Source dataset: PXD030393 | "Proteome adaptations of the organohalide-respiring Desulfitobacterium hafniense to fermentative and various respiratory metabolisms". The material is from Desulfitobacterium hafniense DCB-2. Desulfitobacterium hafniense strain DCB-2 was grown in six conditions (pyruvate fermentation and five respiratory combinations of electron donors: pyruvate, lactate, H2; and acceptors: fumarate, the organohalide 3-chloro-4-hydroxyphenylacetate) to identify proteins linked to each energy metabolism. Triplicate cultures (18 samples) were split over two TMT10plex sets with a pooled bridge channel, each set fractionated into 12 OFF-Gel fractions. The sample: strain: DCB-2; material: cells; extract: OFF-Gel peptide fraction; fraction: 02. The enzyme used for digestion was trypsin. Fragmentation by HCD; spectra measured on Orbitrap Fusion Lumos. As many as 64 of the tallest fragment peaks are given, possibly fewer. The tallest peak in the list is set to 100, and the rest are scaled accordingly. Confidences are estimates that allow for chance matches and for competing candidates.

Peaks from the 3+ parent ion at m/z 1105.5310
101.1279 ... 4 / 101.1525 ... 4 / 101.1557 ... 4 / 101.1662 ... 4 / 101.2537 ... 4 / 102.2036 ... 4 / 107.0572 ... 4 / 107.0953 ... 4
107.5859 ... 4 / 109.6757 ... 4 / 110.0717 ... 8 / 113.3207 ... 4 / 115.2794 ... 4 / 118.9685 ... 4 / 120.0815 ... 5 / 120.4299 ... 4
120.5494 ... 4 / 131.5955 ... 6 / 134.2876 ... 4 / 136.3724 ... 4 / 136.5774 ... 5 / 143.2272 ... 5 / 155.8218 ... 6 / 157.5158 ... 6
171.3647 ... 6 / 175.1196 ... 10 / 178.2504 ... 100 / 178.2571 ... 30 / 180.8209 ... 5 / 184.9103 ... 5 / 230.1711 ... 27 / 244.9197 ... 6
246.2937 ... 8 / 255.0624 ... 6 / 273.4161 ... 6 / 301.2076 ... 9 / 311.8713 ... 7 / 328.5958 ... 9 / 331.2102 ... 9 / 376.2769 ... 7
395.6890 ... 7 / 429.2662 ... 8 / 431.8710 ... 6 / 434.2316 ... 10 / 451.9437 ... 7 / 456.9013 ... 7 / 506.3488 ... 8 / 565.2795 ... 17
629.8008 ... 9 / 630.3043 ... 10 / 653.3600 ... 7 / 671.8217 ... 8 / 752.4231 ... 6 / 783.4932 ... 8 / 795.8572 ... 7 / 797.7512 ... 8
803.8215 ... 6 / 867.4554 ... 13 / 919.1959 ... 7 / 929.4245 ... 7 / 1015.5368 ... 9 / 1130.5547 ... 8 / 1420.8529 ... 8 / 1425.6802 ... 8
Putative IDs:
- [+229.1629]-AAGHSVDFDEM[+15.9949]ANVLSESIQSNC[+57.0215]YIVGR (0.90)
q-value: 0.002 | Neutral mass: 3313.571 Da | Stretches of unproven order: A2-G3, H4-S5, F8-D9, M11-N13, V14-S16, E17-I25, V26-G27
Matched peaks:
mz,ion
175.12,y(1)
331.21,y(3)
1425.68,y(12)
301.21,b(1)
429.27,b(3)
653.36,b(5)
752.42,b(6)
867.46,b(7)
434.23,b(7)++
565.28,b(9)++
629.80,b(10)++
795.86,b(13)++
110.07,H immonium
120.08,F immonium
230.17,cleaved tag
630.30,b(10)++ iso1